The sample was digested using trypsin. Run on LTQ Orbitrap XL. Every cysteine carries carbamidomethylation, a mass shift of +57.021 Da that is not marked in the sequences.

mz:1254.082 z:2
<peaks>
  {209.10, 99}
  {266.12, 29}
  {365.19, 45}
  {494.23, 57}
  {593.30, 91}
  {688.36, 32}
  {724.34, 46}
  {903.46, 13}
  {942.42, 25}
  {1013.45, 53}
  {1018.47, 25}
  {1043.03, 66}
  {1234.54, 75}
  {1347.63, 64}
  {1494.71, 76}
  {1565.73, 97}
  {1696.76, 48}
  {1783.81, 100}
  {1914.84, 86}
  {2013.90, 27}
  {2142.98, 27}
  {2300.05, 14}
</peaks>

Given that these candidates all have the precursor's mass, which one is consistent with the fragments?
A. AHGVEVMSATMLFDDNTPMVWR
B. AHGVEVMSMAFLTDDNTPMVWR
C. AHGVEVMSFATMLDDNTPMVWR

Candidate B, AHGVEVMSMAFLTDDNTPMVWR.

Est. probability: 99%
Peak annotations: 209.10 b2+, 266.12 b3+, 365.19 b4+, 494.23 b5+, 593.30 b6+, 688.36 y5+, 724.34 b7+, 903.46 y7+, 942.42 b9+, 1013.45 b10+, 1018.47 y8+, 1234.54 y10+, 1347.63 y11+, 1494.71 y12+, 1565.73 y13+, 1696.76 y14+, 1783.81 y15+, 1914.84 y16+, 2013.90 y17+, 2142.98 y18+